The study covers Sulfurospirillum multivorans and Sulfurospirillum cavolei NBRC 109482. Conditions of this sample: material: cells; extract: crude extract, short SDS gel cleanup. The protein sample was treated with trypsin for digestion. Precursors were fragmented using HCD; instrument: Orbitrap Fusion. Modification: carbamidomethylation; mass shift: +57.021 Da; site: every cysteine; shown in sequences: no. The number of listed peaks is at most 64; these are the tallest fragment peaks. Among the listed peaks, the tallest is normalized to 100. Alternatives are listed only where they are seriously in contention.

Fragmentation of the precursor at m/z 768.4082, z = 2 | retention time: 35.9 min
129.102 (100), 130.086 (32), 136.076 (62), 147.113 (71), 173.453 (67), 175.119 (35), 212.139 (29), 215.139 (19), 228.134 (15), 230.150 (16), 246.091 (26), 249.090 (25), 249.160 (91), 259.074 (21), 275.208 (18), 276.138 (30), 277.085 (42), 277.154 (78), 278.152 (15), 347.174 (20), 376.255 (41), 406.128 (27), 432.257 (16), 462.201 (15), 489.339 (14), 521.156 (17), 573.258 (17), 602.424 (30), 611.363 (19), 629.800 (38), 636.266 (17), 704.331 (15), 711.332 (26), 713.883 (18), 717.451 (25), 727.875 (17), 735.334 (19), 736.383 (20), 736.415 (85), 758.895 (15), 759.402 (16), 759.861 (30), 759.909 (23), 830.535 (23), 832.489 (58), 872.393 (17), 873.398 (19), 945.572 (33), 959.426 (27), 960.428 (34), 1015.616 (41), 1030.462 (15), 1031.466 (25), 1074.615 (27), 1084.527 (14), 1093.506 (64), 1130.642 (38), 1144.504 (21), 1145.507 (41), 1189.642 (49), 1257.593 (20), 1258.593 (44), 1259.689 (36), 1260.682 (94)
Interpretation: M(ox)KADEISSIIKER
Assignment confidence: near certain, 99%
PTMs: oxidation on M1
Molecular formula: C64H114N18O23S
Monoisotopic mass: 1534.8025 Da
Mass error: -0.4 ppm
Matched intensity: 22%
Cleavages seen: 7 of 12
Annotated peaks:
129.102 100 unknown
130.086 32 unknown
136.076 62 unknown
147.113 71 unknown
173.453 67 unknown
175.119 35 y1+
212.139 29 b2-CH4SO+
215.139 19 unknown
228.134 15 unknown
230.150 16 unknown
246.091 26 unknown
249.090 25 unknown
249.160 91 unknown
259.074 21 unknown
275.208 18 unknown
276.138 30 b2+
277.085 42 unknown
277.154 78 unknown
278.152 15 unknown
347.174 20 b3+
376.255 41 unknown
406.128 27 unknown
432.257 16 y3+
462.201 15 b4+
489.339 14 unknown
521.156 17 unknown
573.258 17 unknown
602.424 30 unknown
611.363 19 unknown
629.800 38 unknown
636.266 17 unknown
704.331 15 b6+
711.332 26 unknown
713.883 18 unknown
717.451 25 unknown
727.875 17 unknown
735.334 19 unknown
736.383 20 unknown
736.415 85 unknown
758.895 15 unknown
759.402 16 precursor-H2O++
759.861 30 unknown
759.909 23 precursor-H2O++ isotope
830.535 23 unknown
832.489 58 y7+
872.393 17 unknown
873.398 19 unknown
945.572 33 y8+
959.426 27 unknown
960.428 34 unknown
1015.616 41 unknown
1030.462 15 unknown
1031.466 25 unknown
1074.615 27 y9+
1084.527 14 unknown
1093.506 64 unknown
1130.642 38 unknown
1144.504 21 unknown
1145.507 41 unknown
1189.642 49 y10+
1257.593 20 unknown
1258.593 44 unknown
1259.689 36 unknown
1260.682 94 y11+